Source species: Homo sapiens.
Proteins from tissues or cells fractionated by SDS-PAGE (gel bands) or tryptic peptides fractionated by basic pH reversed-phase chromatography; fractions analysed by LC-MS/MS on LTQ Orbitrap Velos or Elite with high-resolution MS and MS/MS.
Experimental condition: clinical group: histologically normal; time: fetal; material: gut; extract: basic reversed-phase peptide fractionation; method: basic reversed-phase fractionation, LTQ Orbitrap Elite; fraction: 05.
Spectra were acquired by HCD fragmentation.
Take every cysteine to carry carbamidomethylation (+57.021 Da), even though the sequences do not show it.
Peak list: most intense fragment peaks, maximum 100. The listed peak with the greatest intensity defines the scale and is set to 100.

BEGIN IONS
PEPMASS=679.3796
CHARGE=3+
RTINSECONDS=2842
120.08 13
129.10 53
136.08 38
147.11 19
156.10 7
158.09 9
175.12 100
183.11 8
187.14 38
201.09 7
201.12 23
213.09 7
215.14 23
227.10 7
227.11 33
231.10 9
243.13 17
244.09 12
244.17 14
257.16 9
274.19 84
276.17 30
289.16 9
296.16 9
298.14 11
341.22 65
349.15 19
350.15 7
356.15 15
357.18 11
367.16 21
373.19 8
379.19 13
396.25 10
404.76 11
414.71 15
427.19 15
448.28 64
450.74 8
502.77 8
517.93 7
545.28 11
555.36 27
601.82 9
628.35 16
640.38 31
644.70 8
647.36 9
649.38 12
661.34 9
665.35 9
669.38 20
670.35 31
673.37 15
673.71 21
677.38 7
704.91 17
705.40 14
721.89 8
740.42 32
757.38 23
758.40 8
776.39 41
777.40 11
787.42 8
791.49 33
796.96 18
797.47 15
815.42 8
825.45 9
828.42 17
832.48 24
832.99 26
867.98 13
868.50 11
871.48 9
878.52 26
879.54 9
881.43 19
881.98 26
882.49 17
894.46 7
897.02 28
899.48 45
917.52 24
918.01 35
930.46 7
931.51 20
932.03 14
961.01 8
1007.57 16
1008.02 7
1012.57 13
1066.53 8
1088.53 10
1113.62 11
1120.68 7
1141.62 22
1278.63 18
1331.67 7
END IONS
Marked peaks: 158.09 y1-NH3 | 175.12 y1 | 201.09 internal EA | 215.14 internal LE-CO | 227.11 b2-NH3 | 243.13 internal LE | 257.16 y2-NH3 | 274.19 y2 | 356.15 b3-NH3 | 373.19 b3 | 379.19 b7²⁺ | 396.25 y7-NH3²⁺ | 404.76 y7²⁺ | 414.71 b8²⁺ | 427.19 b4-NH3 | 448.28 y8²⁺ | 555.36 y5 | 628.35 b6 | 640.38 y12²⁺ | 673.37 precursor-H2O³⁺ | 673.71 precursor-NH3³⁺ | 704.91 y13²⁺ | 740.42 y14²⁺ | 757.38 b7 | 791.49 y7-NH3 | 796.96 y15²⁺ | 825.45 b16²⁺ | 828.42 b8 | 832.48 y16²⁺ | 878.52 y8-NH3 | 881.43 b9-H2O | 881.98 b17²⁺ | 897.02 y17²⁺ | 931.51 b18²⁺ | 1007.57 y9-NH3
Suggested sequence: SREALAEAALESPRPALVR, 0.99
PTMs: none
Monoisotopic mass: 2035.1174 Da
Share of listed intensity explained: 46%
Bond coverage: 13 of 18
Order not shown by the fragments: S1-R2, A9-E11, P13-R14, P15-A16